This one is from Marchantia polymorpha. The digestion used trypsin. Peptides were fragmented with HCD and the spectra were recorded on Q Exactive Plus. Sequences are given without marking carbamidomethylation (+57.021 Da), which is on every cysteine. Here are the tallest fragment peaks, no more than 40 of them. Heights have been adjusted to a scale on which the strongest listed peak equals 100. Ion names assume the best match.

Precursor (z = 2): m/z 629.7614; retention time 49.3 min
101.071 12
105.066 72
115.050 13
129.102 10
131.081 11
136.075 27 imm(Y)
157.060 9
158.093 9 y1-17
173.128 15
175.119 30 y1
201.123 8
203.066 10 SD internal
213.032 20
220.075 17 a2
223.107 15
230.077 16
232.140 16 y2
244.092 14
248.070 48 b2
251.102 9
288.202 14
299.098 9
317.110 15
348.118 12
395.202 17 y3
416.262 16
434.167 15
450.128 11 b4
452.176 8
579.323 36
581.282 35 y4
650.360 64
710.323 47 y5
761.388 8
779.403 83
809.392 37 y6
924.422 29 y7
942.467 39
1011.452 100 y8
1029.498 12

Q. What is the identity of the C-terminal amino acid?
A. That is arginine (R).

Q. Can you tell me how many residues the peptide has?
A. 10 residues.

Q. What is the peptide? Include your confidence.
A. SCSDVEWYGR
How sure: 0.99
Lower-ranked matches: none found
Apparently also in the isolation window: GGDSYEAYQLR (2+, m/z 629.79): 115.050 b2 | 230.077 b3 | 288.202 y2 | 317.110 b4 | 416.262 y3 | 579.323 y4 | 650.360 y5 | 779.403 y6 | 942.467 y7 | 1029.498 y8